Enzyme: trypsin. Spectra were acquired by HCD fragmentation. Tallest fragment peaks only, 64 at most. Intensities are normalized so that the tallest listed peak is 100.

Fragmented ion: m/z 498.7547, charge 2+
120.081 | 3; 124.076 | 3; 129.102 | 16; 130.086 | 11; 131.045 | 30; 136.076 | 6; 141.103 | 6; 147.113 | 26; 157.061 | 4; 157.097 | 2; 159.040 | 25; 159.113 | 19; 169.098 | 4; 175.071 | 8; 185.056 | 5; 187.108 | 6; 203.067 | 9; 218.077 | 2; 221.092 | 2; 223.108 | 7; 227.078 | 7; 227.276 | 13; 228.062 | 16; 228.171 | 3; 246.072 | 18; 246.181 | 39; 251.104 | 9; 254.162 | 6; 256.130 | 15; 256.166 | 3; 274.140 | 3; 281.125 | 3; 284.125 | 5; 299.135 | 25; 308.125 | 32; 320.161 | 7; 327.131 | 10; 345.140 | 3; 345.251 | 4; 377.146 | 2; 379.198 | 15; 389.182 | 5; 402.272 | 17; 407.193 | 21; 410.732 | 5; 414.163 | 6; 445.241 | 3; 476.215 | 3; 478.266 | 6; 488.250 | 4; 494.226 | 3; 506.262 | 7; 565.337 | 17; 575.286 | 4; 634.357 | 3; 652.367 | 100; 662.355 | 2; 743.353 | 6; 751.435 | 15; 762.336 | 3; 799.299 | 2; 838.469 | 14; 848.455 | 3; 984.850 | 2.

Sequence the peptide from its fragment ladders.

Precursor m/z 498.7547, charge 2+, neutral mass 995.495 Da.

y ions: C-terminus first, starting mass water plus a proton (19.018):
y1 147.113: +128.095 = K
y2 246.181: +99.068 = V
y3 345.251: +99.070 = V
y4 402.272: +57.021 = G
y5 565.337: +163.065 = Y
y6 652.367: +87.030 = S
y7 751.435: +99.068 = V
y8 838.469: +87.034 = S
MH+ - last y ion: 158.03 = D with the terminal +43.01

Beginning at a proton (1.007), read the b ions from the N-terminus:
b1 159.040: +158.033 = D with the terminal +43.01
b2 246.072: +87.032 = S
b3 345.140: +99.068 = V

The spectrum is assigned to [Carbamyl]-DSVSYGVVK, calculated mass 995.492 Da.

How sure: 0.90
What each peak is:
* 129.10 = y1-H2O
* 130.09 = y1-NH3
* 131.05 = a1
* 136.08 = immonium Y
* 147.11 = y1
* 157.10 = int(GV)
* 159.04 = b1
* 159.11 = int(SV-CO)
* 169.10 = int(SV-H2O)
* 187.11 = int(SV)
* 218.08 = a2
* 221.09 = int(YG)
* 223.11 = int(SY-CO)
* 228.06 = b2-H2O
* 228.17 = y2-H2O
* 246.07 = b2
* 246.18 = y2
* 251.10 = int(SY)
* 256.13 = int(SVS-H2O)
* 256.17 = int(GVV)
* 274.14 = int(SVS)
* 308.13 = int(SYG)
* 320.16 = int(YGV)
* 327.13 = b3-H2O
* 345.14 = b3
* 345.25 = y3
* 402.27 = y4
* 407.19 = int(VSYG)
* 410.73 = y8-H2O²⁺
* 414.16 = b4-H2O
* 565.34 = y5
* 634.36 = y6-H2O
* 652.37 = y6
* 751.44 = y7
* 838.47 = y8